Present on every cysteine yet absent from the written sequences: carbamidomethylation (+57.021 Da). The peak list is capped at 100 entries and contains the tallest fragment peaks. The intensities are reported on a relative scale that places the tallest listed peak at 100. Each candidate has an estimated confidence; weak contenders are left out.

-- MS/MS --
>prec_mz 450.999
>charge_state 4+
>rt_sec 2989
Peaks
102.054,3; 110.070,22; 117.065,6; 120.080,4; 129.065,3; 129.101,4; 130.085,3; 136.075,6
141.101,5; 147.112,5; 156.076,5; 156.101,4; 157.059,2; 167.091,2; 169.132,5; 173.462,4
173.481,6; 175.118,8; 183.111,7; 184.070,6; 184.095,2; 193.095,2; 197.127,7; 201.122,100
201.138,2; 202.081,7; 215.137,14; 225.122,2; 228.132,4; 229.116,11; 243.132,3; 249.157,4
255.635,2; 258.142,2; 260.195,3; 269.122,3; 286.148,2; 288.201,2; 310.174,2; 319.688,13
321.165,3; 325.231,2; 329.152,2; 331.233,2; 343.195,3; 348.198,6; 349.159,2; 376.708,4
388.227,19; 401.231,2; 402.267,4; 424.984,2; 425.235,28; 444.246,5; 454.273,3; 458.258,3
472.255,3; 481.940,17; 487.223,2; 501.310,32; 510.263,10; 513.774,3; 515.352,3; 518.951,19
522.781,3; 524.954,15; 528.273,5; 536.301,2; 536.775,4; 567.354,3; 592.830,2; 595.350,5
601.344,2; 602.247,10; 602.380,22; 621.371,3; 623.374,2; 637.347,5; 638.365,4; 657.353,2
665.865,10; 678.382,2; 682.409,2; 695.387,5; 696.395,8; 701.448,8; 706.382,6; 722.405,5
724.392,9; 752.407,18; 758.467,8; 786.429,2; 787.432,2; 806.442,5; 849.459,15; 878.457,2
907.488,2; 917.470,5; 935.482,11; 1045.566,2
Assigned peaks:
| m/z | ion |
|---|---|
| 102.054 | Imm-E |
| 110.070 | Imm-H |
| 169.132 | int PV-28 |
| 175.118 | y1 |
| 197.127 | int PV |
| 201.122 | a2 |
| 215.137 | int LE-28 |
| 225.122 | int LE-18 |
| 228.132 | int IN |
| 229.116 | b2 |
| 243.132 | int LE |
| 286.148 | int ER |
| 319.688 | y5(2+) |
| 348.198 | y6(2+) |
| 349.159 | int PGGH |
| 376.708 | y7(2+) |
| 388.227 | y3 |
| 401.231 | y11(3+) |
| 425.235 | y8(2+) |
| 444.246 | y12(3+) |
| 481.940 | y13(3+) |
| 501.310 | y4 |
| 524.954 | y14(3+) |
| 528.273 | int EIER |
| 592.830 | y11-17(2+) |
| 601.344 | y11(2+) |
| 638.365 | y5 |
| 657.353 | y12-17(2+) |
| 665.865 | y12(2+) |
| 695.387 | y6 |
| 722.405 | y13(2+) |
| 752.407 | y7 |
| 849.459 | y8 |
| 935.482 | b8-17 |
ID: DLEIERPVPGGHINVR 0.99
Formula: C78H129N25O24 | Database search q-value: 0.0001 | Precursor neutral mass: 1799.967 Da

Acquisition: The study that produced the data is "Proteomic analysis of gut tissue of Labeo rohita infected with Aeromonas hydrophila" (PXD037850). The sample derives from Labeo rohita. Experimental condition: material: intestine tissue; treatment: vehicle (PBS injection); time: 48 hours post infection. Proteins were digested with trypsin. Mass spectrometer: Orbitrap Fusion. Fragmentation method: HCD.